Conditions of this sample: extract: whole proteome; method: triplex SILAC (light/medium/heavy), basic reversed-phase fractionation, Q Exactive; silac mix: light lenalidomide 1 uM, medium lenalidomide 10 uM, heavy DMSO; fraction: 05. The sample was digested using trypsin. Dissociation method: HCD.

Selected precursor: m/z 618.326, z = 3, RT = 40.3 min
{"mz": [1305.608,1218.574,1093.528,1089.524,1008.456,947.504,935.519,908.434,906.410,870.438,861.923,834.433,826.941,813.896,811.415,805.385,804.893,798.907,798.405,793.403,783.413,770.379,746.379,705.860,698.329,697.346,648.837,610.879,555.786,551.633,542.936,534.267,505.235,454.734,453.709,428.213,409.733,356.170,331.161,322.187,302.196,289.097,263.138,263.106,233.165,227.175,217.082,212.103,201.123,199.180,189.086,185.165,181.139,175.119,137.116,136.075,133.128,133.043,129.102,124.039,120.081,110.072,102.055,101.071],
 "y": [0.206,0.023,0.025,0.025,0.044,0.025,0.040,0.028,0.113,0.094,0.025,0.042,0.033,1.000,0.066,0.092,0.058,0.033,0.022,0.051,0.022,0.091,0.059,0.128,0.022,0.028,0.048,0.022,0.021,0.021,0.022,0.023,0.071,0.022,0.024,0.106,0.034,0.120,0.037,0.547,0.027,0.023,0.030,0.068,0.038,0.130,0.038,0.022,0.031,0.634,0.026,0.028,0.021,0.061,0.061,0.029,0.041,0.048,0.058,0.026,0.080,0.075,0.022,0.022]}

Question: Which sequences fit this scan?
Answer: LISENSVYEKRPDFR
Confidence: 99%
Alternatives: none in contention

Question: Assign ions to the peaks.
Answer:
  175.119 y_1
  322.187 y_2
  534.267 y_4
  409.733 y_6(2+)
  947.504 y_7
  555.786 y_8(2+)
  648.837 y_10(2+)
  705.860 y_11(2+)
  770.379 y_12(2+)
  813.896 y_13(2+)
  542.936 y_13(3+)
  870.438 y_14(2+)
  227.175 b_2
  697.346 y_11-NH3(2+)
  804.893 y_13-H2O(2+)
  805.385 y_13-NH3(2+)
  861.923 y_14-NH3(2+)
  199.180 a_2
  189.086 internal SE-CO
  201.123 internal IS
  217.082 internal SE
  263.138 internal VY
  102.055 immonium E
  120.081 immonium F
  136.075 immonium Y